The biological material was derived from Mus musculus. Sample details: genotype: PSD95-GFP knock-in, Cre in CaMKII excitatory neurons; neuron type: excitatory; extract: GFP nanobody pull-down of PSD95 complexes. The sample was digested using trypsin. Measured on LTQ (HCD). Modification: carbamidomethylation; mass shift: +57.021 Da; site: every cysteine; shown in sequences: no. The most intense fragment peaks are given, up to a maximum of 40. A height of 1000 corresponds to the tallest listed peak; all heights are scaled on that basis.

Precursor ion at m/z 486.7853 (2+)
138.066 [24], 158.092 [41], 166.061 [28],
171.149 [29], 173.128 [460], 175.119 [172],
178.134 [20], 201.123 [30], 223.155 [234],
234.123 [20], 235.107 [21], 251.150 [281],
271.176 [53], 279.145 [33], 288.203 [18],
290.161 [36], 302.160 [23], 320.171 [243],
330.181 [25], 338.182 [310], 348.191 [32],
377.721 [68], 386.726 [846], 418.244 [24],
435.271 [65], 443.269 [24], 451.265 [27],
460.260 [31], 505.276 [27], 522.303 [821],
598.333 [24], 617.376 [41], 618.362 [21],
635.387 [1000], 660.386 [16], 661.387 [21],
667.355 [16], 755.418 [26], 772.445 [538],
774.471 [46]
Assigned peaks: 175.119 y1 +R | 288.203 y2 +L | 435.271 y3 +F | 522.303 y4 +S | 635.387 y5 +L | 772.445 y6 +H | 386.726 y6^2+ | 443.269 y7^2+ +I | 201.123 b2 +SI | 338.182 b3 +H | 451.265 b4 +L | 158.092 y1-NH3 | 271.176 y2-NH3 | 418.244 y3-NH3 | 505.276 y4-NH3 | 617.376 y5-H2O | 618.362 y5-NH3 | 755.418 y6-NH3 | 377.721 y6-H2O^2+ | 320.171 b3-H2O | 667.355 b6-H2O | 173.128 a2 | 223.155 int IH-CO | 235.107 int SF | 251.150 int IH | 330.181 int LSF-H2O | 348.191 int LSF
Candidates, best first:
- SIHLSFLR (very high, 99%)
Modifications: none
Precursor mass error: +0.8 ppm
Intensity explained: 94%
Bond coverage: 7 of 7
Protein match: Glutamate receptor ionotropic, NMDA 1 (Grin1, P35438)
Organism: Mus musculus
Order not shown by the fragments: none